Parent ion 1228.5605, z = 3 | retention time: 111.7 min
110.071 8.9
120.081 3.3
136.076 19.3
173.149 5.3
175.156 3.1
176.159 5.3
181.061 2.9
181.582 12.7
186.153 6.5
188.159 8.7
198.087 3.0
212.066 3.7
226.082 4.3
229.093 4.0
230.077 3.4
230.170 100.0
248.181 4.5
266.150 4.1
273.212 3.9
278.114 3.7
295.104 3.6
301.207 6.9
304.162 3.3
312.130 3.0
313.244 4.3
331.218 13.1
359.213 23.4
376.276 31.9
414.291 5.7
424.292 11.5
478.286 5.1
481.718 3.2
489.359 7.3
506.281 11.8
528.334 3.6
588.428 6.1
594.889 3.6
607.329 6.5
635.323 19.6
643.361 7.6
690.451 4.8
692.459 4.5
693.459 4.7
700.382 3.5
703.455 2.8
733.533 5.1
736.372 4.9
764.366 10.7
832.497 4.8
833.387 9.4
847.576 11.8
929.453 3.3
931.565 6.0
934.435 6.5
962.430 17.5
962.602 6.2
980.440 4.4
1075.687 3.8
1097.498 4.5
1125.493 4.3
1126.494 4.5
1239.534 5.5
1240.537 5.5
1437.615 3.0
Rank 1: [+229.1629]-EFEES[+79.9663]EYNQS[+79.9663]IYNENDDIIDNK[+229.1629]K[+229.1629]
Assignment confidence: tentative, 50%
Also possible: [+229.1629]-EFEES[+79.9663]EYNQSIY[+79.9663]NENDDIIDNK[+229.1629]K[+229.1629] (speculative, 35%); [+229.1629]-EFEESEYNQS[+79.9663]IY[+79.9663]NENDDIIDNK[+229.1629]K[+229.1629] (speculative, 10%)
From protein: Uncharacterized protein (PF3D7_1122400, Q8IIE2) | Residues: 34-56
Peak identities under the best match:
120.08 Imm-F
136.08 Imm-Y
230.08 int ND
230.17 intact tag
278.11 int YN
331.22 a1
359.21 b1
376.28 y1
424.29 y3^2
478.29 a2
506.28 b2
594.89 y6^2
607.33 a3
635.32 b3
733.53 y2
736.37 a4
764.37 b4
833.39 b5-H3PO4
847.58 y3
962.43 b6-H3PO4
962.60 y4
1075.69 y5
1125.49 b7-H3PO4
1126.49 b7-H3PO4+i
1239.53 b8-H3PO4
1240.54 b8-H3PO4+i

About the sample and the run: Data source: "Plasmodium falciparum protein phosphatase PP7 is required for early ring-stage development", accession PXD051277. The sample derives from Plasmodium falciparum 3D7. Conditions of this sample: strain: 3D7 DiCre PP7-HA:loxP; material: schizonts (saponin-lysed parasite pellet); medium: RPMI 1640 with Albumax II in human erythrocytes; extract: SMOAC phosphopeptide enrichment, basic reversed-phase fractionation; tmt channels: vehicle (DMSO) vs rapamycin-induced PP7 disruption, 5 each; fraction: fraction 4. Enzymatic digestion was performed using trypsin. Acquisition: HCD on Orbitrap Eclipse.